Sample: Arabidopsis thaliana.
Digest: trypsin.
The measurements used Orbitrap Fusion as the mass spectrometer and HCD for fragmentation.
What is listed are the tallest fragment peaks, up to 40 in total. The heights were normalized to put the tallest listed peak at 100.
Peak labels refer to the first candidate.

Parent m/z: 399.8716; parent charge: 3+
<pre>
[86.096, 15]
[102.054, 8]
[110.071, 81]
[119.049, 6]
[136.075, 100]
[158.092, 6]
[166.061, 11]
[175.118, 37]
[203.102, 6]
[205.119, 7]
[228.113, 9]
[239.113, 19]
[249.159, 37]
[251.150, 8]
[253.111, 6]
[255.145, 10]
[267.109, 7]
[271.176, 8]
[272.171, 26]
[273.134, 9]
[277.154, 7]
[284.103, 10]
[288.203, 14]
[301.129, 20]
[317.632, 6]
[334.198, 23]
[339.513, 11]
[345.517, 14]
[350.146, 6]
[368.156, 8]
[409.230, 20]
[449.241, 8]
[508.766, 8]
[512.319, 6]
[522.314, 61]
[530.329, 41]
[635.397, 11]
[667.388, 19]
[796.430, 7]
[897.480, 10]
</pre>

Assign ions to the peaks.
- y1, 175.118
- y2, 288.203
- y4, 530.329
- y5, 667.388
- y5++, 334.198
- y6, 796.430
- y7, 897.480
- y7++, 449.241
- y8+++, 345.517
- b2, 301.129
- y1-NH3, 158.092
- y2-NH3, 271.176
- y4-H2O, 512.319
- y8-H2O++, 508.766
- a2, 273.134
- internal-HT, 239.113
- internal-EH, 267.109
- internal-HTE-H2O, 350.146
- internal-HTE, 368.156
- immonium L/I, 86.096
- immonium E, 102.054
- immonium H, 110.071
- immonium Y, 136.075

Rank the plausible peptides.
* YHTEHELLR (very strong, 99%)